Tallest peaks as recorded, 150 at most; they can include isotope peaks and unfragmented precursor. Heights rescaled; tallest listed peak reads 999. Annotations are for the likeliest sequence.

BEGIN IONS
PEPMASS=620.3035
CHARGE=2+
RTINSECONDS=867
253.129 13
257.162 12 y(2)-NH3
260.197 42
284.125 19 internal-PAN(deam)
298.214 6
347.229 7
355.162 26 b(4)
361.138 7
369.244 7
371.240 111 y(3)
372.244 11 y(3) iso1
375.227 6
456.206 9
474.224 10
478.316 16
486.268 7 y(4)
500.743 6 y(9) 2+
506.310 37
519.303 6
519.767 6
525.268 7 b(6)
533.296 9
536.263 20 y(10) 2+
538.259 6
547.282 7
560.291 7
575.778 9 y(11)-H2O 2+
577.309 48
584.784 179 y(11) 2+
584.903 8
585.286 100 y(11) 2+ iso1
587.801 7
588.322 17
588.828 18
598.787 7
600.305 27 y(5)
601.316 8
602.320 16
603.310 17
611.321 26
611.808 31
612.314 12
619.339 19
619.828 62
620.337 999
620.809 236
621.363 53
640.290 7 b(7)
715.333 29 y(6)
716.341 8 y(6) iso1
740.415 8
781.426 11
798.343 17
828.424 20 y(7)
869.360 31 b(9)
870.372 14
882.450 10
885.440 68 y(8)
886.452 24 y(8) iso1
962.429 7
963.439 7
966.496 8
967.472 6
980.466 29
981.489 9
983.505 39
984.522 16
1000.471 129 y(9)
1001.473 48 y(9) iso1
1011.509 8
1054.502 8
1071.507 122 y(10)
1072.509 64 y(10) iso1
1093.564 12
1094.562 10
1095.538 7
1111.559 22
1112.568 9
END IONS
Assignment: APAN(deam)GLDNDPVR - 99%
Modified residues: deamidation on N4 | Elemental formula: C51H82N16O20 | Calculated monoisotopic mass: 1238.5891 Da | Precursor mass error: +2.7 ppm | Share of listed intensity explained: 35% | Source protein: FHA domain protein (MXAN_3104, Q1D7R6) | Protein positions: 113-124 | Precursor neutral mass: 1238.592 Da | Residues whose order the peaks leave open: P10-R12

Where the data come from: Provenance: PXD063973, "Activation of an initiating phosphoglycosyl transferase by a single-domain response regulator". Organism(s): Myxococcus xanthus DK 1622. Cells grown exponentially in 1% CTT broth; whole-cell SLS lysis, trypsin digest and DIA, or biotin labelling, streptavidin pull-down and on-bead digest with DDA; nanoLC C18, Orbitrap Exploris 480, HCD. Sample details: strain: DK1622 background; material: cells. Protein digestion was performed with trypsin. Note that the data were acquired on Orbitrap Exploris 480 with HCD fragmentation.